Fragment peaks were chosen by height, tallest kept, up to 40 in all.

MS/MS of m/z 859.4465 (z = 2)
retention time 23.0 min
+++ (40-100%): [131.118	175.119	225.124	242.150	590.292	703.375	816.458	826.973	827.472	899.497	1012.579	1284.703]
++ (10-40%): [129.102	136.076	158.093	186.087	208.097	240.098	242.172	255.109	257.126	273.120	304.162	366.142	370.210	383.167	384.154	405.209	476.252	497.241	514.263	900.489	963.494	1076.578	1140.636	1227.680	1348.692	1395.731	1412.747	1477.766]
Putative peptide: LQQGSQLM[+15.9949]ILNATER
Est. probability: 0.90
Formula: C71H124N22O25S | Calculated monoisotopic mass: 1716.8829 Da | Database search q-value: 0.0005 | Protein: Lipoprotein (NITMOv2_2123, A0A0K2GC59) | Neutral mass: 1716.878 Da | Residues whose order the peaks leave open: L1-Q2, G4-S5
Matched peaks: 158.093 is y1-NH3, 175.119 is y1, 186.087 is int. QG, 225.124 is b2-NH3, 242.150 is b2, 255.109 is int. QGS-H2O, 257.126 is int. QQ, 273.120 is int. QGS, 304.162 is y2, 370.210 is b3, 405.209 is y3, 476.252 is y4, 497.241 is b5-NH3, 514.263 is b5, 590.292 is y5, 703.375 is y6, 816.458 is y7, 899.497 is y8-CH4SO, 963.494 is y8, 1012.579 is y9-CH4SO, 1076.578 is y9, 1140.636 is y10-CH4SO, 1227.680 is y11-CH4SO, 1348.692 is y12, 1412.747 is y13-CH4SO

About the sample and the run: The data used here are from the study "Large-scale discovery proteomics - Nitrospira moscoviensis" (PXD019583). Sample origin: Nitrospira moscoviensis. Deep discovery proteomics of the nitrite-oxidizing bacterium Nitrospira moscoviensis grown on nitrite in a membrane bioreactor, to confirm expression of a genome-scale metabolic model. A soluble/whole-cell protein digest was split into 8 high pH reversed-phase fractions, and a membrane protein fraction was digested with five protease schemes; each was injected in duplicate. Recorded for this sample: strain: M-1; genome: NZ_CP011801.1; material: cells; medium: NOB mineral salts medium with nitrite; setting: membrane bioreactor, steady state; extract: membrane protein fraction (DDM solubilised). Digestion of the proteins employed trypsin. The mass spectrometer used for acquisition was Q Exactive.